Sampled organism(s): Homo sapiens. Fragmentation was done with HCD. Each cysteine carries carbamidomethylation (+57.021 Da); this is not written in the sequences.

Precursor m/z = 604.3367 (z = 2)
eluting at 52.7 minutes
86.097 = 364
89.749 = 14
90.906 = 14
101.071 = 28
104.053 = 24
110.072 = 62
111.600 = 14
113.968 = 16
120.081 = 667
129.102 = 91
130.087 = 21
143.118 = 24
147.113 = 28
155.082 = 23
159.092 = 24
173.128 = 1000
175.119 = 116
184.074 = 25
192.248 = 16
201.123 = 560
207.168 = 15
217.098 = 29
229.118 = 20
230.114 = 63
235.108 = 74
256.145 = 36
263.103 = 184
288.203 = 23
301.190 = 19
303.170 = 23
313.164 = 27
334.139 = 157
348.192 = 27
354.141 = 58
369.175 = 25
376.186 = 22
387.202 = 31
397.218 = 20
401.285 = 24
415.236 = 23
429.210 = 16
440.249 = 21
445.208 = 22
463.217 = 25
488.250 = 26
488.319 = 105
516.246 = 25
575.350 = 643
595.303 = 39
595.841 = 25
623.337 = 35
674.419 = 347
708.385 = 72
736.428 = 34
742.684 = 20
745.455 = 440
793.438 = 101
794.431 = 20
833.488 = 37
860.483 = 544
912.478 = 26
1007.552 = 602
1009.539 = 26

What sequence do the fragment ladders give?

In neutral form, the 2+ precursor at m/z 604.3367 has a mass of 1206.659 Da.

From the C-terminus, the y series, with water plus one proton (19.018) as its origin:
y1 175.119: +156.101 = R
y2 288.203: +113.084 = L/I
y3 401.285: +113.082 = L/I
y4 488.319: +87.034 = S
y5 575.350: +87.031 = S
y6 674.419: +99.069 = V
y7 745.455: +71.036 = A
y8 860.483: +115.028 = D
y9 1007.552: +147.069 = F
What remains between the final y ion and the whole peptide (MH+)? 200.11 = a gap that could be L/I + S, or T + V

b ladder (N-terminus first), start = proton (1.007):
b2 201.123: +200.116 = a gap that could be L/I + S, or T + V
b3 348.192: +147.069 = F
b4 463.217: +115.025 = D

The steps fix <gap 200.116>FDAVSSLLR, where a mass stands for residues that they leave open. L = Leu or Ile.

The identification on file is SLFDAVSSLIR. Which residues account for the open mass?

200.116: SL, 200.116 by calculation
Calculated mass 1206.661 Da; observed 1206.659 Da.

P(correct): 99%
Peak annotations: 175.119 (y_1+), 288.203 (y_2+), 401.285 (y_3+), 488.319 (y_4+), 575.350 (y_5+), 674.419 (y_6+), 745.455 (y_7+), 860.483 (y_8+), 1007.552 (y_9+), 201.123 (b_2+), 348.192 (b_3+), 463.217 (b_4+), 445.208 (b_4-H2O+), 516.246 (b_5-H2O+), 173.128 (a_2+), 235.108 (int FD-CO), 263.103 (int FD), 334.139 (int FDA), 376.186 (int LFD), 86.097 (immonium L/I), 120.081 (immonium F)